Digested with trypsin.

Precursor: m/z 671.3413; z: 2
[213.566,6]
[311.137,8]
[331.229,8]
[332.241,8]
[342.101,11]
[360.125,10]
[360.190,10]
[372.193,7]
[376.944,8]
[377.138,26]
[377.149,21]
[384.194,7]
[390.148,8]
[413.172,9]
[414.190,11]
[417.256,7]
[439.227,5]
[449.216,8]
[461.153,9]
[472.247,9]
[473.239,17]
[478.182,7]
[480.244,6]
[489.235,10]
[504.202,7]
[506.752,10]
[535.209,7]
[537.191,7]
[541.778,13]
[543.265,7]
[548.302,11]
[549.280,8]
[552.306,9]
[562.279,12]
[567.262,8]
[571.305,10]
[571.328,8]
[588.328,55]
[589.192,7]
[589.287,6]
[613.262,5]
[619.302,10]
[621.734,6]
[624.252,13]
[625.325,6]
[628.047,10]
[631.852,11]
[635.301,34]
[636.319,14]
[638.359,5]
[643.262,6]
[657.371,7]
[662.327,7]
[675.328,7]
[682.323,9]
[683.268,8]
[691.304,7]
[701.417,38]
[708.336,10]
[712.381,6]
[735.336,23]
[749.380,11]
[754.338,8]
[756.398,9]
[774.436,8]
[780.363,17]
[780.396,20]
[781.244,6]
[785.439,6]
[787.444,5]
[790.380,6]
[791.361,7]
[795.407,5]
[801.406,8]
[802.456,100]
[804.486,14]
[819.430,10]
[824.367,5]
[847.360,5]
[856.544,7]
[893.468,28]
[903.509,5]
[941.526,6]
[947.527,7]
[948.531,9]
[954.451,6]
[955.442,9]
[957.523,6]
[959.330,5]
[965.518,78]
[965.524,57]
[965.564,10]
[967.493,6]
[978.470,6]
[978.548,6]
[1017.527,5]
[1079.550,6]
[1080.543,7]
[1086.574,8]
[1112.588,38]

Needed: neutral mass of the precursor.
With 1.00728 as the proton mass, (m/z − 1.00728) × 2 = 1340.668 Da.

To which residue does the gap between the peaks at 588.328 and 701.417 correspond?
The residue matching the gap of 113.089 is leucine or isoleucine (L/I), residue mass 113.084.

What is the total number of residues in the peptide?
The peptide is 11 residues long.

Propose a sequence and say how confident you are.
NDFYTIQELAK
How sure: 99%

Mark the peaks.
802.456  y7
965.524  y8
588.328  y5
701.417  y6
1112.588  y9
377.149  b3
360.125  b3-NH3
571.305  y5-NH3
331.229  y3
754.338  b6
947.527  y8-H2O
662.327  p-H2O^2+
785.439  y7-NH3

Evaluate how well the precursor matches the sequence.
The calculated m/z equals 671.3379; accordingly, the error equals +5.1 ppm.

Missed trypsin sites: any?
No missed sites.